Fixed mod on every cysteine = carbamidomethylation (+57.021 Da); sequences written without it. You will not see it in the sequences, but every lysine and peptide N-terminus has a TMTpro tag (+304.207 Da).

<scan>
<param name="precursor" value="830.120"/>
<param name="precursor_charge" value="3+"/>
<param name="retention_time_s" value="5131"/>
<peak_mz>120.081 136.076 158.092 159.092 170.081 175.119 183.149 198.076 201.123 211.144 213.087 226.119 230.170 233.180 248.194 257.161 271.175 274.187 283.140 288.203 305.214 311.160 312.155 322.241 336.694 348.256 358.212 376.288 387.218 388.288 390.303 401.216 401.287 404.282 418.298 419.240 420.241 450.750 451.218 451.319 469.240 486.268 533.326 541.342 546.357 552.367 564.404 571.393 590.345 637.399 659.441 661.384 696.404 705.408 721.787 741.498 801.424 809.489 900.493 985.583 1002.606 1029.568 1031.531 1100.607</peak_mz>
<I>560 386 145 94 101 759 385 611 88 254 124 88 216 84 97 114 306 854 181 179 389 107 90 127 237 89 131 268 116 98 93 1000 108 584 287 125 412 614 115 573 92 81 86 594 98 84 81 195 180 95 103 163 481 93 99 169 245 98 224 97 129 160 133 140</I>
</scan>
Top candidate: VHMEVMPLFAGYLPLPDVR
Estimated confidence: 0.99
Alternative assignments: -
PTMs: only the fixed ones
Chemical formula: C110[13C]7H183N25[15N]2O28S2
Intensity explained: 63%
Bond coverage: 13 of 18
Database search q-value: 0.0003
Observed mass: 2487.338 Da
Residues the ladder does not order: P7-F9, G11-Y12, P14-L15, P16-D17
Fragment matches: F immonium at 120.08 | Y immonium at 136.08 | y_1-NH3 at 158.09 | y_1 at 175.12 | int(PL-CO) at 183.15 | int(PL) at 211.14 | int(PD) at 213.09 | y_2-NH3 at 257.16 | b_2^2 at 271.18 | y_2 at 274.19 | tag ion at 305.21 | int(PDV) at 312.16 | b_3^2 at 336.69 | int(PLF) at 358.21 | a_1 at 376.29 | b_4^2 at 401.22 | b_1 at 404.28 | b_5^2 at 450.75 | y_4-NH3 at 469.24 | y_4 at 486.27 | b_2 at 541.34 | y_6 at 696.40 | b_4 at 801.42 | y_7 at 809.49 | b_5 at 900.49 | y_9 at 1029.57 | b_6 at 1031.53 | y_10 at 1100.61

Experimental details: Sample source (organism): Rattus norvegicus. Conditions of this sample: material: whole brain. Digestion of the proteins employed trypsin. Tandem mass spectra were obtained on Orbitrap Fusion by means of HCD fragmentation.